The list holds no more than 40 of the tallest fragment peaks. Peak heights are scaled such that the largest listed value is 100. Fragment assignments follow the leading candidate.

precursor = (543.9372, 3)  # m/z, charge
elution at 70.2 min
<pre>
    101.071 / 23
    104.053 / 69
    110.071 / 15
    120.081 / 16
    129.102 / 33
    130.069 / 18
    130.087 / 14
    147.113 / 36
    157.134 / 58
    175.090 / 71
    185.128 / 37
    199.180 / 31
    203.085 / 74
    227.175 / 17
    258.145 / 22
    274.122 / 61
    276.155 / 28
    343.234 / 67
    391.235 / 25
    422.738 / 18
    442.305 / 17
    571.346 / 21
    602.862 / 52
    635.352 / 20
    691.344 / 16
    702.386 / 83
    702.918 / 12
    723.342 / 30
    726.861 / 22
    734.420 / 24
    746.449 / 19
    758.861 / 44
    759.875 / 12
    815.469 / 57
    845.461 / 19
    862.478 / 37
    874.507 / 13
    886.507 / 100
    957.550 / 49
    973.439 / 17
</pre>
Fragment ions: 147.113 = y1 +K | 276.155 = y2 +E | 973.439 = y8 | 723.342 = y12^2 | 758.861 = y13^2 +A | 185.128 = b2 +IA | 129.102 = y1-H2O | 130.087 = y1-NH3 | 258.145 = y2-H2O | 130.069 = y2-NH3^2 | 691.344 = y12-CH4SO^2 | 726.861 = y13-CH4SO^2 | 157.134 = a2 | 101.071 = immonium Q | 104.053 = immonium M | 110.071 = immonium H
Interpretation: IAMDLLHQGM(+15.99)IDEK - strong, 90%
Mods: oxidation on M10
Chemical formula: C69H116N18O23S2
Precursor mass error: -0.3 ppm
Matched intensity: 34%
Bond coverage: 5 of 13
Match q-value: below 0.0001
Residues the ladder does not order: M3-L6, H7-D12

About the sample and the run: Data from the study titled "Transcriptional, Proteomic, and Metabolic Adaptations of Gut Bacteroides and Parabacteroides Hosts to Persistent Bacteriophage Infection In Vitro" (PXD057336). Digestion was done with trypsin. Mass spectrometer: Orbitrap Exploris 480. Fragmentation method: HCD.